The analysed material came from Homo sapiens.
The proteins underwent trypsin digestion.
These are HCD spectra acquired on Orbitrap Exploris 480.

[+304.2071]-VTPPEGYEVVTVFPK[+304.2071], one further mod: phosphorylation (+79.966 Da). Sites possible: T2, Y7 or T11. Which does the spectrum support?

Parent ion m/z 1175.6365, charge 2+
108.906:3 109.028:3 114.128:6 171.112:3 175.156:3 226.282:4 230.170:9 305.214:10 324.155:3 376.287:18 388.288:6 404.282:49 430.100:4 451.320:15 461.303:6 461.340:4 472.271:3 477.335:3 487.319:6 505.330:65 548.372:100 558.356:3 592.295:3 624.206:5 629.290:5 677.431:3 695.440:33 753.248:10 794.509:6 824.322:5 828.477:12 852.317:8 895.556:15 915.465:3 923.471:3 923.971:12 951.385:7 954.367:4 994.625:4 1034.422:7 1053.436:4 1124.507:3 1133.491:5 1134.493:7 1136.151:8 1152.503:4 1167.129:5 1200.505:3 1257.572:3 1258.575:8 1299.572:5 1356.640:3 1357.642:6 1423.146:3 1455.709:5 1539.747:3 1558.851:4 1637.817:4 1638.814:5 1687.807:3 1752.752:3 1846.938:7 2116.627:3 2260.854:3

y5 at 895.556, y6 at 994.625 and b10 at 1455.709 can be explained by Y7 but not by T11. Compatible with b2 at 505.330, b5 at 828.477 and y13²⁺ at 923.471: Y7. Not compatible: T2. Site = Y7; peptide = [+304.2071]-VTPPEGY[+79.9663]EVVTVFPK[+304.2071].

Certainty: high
Ions assigned:
451.320 y1 +K[+304.2071]
548.372 y2 +P
695.440 y3 +F
794.509 y4 +V
895.556 y5 +T
994.625 y6 +V
923.471 y13²⁺
404.282 b1 +[+304.2071]-V
505.330 b2 +T
828.477 b5 +PPE
1257.572 b8 +GY[+79.9663]E
1356.640 b9 +V
1455.709 b10 +V
677.431 y3-H2O
487.319 b2-H2O
1637.817 b12-H2O
376.287 a1
477.335 a2
1167.129 parent-NH3²⁺
324.155 internal PPE
430.100 internal EGY[+79.9663]
624.206 internal PPEGY[+79.9663]
753.248 internal PPEGY[+79.9663]E
305.214 whole tag
1638.814 b12-H2O+i